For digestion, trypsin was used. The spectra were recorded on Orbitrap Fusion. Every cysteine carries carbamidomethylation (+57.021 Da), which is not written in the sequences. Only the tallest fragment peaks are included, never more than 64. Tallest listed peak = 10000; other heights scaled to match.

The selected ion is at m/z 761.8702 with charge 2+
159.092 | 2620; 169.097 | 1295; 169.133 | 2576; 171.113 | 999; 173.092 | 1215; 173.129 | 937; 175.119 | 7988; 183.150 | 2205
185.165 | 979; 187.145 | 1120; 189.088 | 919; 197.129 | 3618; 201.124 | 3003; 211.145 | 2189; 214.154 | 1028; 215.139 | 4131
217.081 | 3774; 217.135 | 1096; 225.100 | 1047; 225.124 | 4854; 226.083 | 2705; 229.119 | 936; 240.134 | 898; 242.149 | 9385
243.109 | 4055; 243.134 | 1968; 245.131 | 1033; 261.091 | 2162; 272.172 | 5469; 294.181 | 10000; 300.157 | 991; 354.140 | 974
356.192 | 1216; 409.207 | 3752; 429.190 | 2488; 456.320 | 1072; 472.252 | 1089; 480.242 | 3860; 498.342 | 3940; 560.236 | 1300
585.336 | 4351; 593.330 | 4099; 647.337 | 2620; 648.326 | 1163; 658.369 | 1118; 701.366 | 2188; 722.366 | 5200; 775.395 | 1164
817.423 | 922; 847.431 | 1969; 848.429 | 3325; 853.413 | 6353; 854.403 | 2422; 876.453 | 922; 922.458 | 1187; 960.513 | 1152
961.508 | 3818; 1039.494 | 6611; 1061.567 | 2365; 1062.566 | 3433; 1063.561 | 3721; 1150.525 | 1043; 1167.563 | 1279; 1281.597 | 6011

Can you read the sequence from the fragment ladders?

Precursor (2+) at m/z 761.8702: neutral mass 1521.726 Da.

Here is the y series, read from the C-terminus and starting from water plus a proton (19.018):
y2 294.181: +275.163 = possibly F + K (order not shown)
y3 409.207: +115.026 = D
y4 480.242: +71.035 = A
y5 593.330: +113.088 = L/I
y6 722.366: +129.036 = E
y7 853.413: +131.047 = M
y8 1039.494: +186.081 = W
y9 1167.563: +128.069 = Q
y10 1281.597: +114.034 = N
Subtract the last y ion from the whole peptide (MH+): 241.14 = possibly L/I + Q (order not shown)

b series from the N-terminal end, starting value H+ (1.007):
b2 242.149: +241.142 = possibly L/I + Q (order not shown)
b3 356.192: +114.043 = N

That gives <gap 241.142>NQWMELAD<gap 275.163>; these steps do not settle the rest. Mass does not tell L from I, so L stands for either.

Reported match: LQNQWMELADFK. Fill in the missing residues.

241.142: LQ, 241.143 by calculation
275.163: FK, 275.163 by calculation
Whole peptide: calculated 1521.729 Da, measured 1521.726.

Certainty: confident
Peak labels: 294.181 = y2+, 409.207 = y3+, 480.242 = y4+, 593.330 = y5+, 722.366 = y6+, 853.413 = y7+, 1039.494 = y8+, 1167.563 = y9+, 1281.597 = y10+, 242.149 = b2+, 356.192 = b3+, 1150.525 = y9-NH3+, 225.124 = b2-NH3+, 214.154 = a2+, 300.157 = int LAD, 429.190 = int NQW, 159.092 = imm(W)